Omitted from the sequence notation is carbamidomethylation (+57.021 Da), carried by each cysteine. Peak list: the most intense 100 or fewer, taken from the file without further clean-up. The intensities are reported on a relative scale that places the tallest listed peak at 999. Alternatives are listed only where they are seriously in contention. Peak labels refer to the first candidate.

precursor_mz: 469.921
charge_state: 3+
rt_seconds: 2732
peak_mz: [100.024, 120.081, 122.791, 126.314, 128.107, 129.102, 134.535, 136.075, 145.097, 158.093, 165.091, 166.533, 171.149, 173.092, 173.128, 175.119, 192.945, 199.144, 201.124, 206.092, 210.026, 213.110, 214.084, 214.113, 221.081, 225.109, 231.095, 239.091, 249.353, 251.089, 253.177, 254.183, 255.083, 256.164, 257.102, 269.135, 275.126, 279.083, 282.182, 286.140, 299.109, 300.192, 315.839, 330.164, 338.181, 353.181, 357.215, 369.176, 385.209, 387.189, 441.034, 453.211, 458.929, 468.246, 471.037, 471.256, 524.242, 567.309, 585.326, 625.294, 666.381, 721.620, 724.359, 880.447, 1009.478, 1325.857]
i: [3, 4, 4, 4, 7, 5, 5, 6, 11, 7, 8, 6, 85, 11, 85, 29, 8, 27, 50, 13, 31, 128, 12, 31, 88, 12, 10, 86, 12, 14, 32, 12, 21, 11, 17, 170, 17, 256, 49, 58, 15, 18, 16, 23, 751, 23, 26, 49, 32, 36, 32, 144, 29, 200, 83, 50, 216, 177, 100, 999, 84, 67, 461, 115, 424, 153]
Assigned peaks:
175.119  y1
338.181  y2
453.211  y3
524.242  y4
625.294  y5
724.359  y6
880.447  y8
1009.478  y9
199.144  b2
300.192  b3
585.326  b6
158.093  y1-17
282.182  b3-18
567.309  b6-18
666.381  b7-18
171.149  a2
145.097  TA-28 internal
173.092  TA internal
173.128  VT-28 internal
201.124  VT internal
256.164  GVV internal
286.140  VEG internal
330.164  TVE internal
357.215  GVVT internal
385.209  VEGV internal
387.189  TVEG internal
136.075  immonium Y
ID: VVTVEGVVTADYR
Certainty: 0.99
Mods: none
Molecular formula: C62H102N16O21
Intensity explained: 70%
Bond coverage: 11 of 12
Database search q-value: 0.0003
Taxon: Clavibacter nebraskensis
Measured neutral mass: 1406.741 Da
Order taken from the database: none

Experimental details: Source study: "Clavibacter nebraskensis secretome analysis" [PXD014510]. Source organism: Clavibacter nebraskensis NCPPB 2581. Secretomes of a highly aggressive and a weakly aggressive Clavibacter nebraskensis strain were compared after growth in host (corn) and non-host (tomato) xylem sap. The design crosses two strains with two xylem sap media, with biological replicates, analysed by bottom-up proteomics. Recorded for this sample: material: bacterial secretome; strain: DOAB232 (weakly aggressive); medium: tomato xylem sap (non-host). The digestion used trypsin. Instrument: Q Exactive.